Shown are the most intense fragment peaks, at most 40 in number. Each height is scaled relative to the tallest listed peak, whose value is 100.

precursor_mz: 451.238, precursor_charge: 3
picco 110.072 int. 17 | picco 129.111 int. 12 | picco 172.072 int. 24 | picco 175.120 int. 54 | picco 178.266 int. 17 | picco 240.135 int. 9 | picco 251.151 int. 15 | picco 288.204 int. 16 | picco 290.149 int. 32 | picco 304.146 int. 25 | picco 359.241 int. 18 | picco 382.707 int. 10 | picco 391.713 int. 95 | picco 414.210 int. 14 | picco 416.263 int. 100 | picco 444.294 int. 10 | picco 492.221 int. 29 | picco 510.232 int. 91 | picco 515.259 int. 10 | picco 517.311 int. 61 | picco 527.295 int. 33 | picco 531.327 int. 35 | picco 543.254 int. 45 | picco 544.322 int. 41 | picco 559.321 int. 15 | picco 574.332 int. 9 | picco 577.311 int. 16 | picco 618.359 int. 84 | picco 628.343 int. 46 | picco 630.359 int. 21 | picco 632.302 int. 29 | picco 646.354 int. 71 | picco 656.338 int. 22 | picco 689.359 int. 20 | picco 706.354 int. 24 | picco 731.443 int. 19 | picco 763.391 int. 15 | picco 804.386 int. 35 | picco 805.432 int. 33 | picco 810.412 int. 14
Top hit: LHGDSPVETGALR
Match probability: 0.99
Modifications: none; Molecular formula: C57H94N18O20; Intensity explained: 44%; Bonds covered: 9 of 12; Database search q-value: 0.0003; Protein: Carbamoyl-phosphate-synthetase protein (RHE_CH01519, Q2KA14); Observed mass: 1350.692 Da
Fragment annotation:
y1 +R	175.120
y2 +L	288.204
y3 +A	359.241
y4 +G	416.263
y5 +T	517.311
y6 +E	646.354
b2 +LH	251.151
b5 +GDS	510.232
b6^2+ +P	304.146
b7 +V	706.354
y6-H2O	628.343
b5-H2O	492.221
H immonium	110.072

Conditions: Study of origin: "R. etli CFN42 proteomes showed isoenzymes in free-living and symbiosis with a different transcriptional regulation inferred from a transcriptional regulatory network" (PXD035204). Species sampled: Rhizobium etli CFN 42. The sample: strain: CFN42; material: free-living cells; setting: free-living culture; time: 6 h growth; medium: minimal medium with ammonium chloride and succinate. Proteins were subjected to digestion with trypsin. Recorded with HCD fragmentation (instrument: LTQ).